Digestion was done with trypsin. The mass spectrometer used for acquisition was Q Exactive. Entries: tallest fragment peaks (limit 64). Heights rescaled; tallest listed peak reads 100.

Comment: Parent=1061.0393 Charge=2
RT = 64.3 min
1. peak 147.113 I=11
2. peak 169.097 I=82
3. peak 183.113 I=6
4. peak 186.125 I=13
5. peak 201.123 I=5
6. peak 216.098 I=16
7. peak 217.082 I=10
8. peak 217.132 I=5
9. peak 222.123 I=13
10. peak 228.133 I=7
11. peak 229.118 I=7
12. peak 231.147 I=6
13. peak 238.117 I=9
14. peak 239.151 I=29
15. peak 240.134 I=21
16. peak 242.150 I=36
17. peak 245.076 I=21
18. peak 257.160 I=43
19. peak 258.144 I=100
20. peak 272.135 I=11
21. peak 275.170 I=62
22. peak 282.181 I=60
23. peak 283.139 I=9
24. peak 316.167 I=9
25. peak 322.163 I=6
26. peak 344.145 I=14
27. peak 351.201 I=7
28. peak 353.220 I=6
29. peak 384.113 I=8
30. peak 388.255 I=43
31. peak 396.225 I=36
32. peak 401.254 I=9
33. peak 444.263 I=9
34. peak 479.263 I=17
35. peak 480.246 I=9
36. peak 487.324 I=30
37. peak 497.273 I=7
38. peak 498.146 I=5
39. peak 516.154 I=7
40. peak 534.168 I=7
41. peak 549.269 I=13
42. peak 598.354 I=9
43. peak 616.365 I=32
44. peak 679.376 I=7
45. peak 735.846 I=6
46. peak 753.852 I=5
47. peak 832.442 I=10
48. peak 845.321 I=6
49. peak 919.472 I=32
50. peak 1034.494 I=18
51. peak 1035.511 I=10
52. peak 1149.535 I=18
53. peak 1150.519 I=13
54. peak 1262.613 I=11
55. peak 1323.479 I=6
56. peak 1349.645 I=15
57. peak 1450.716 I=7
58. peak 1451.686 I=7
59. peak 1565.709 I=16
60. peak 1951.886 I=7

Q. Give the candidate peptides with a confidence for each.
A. KFPALNTSIDDSTDEVIQK
Chance of being right: 99%
Other possibilities: none found

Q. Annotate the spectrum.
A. 147.113 y1, 275.170 y2, 388.255 y3, 487.324 y4, 616.365 y5, 832.442 y7, 919.472 y8, 1034.494 y9, 1149.535 y10, 1262.613 y11, 1349.645 y12, 444.263 b4, 257.160 y2-H2O, 258.144 y2-NH3, 598.354 y5-H2O, 282.181 int(PAL), 316.167 int(FPA), 344.145 int(IDD), 396.225 int(PALN), 497.273 int(PALNT)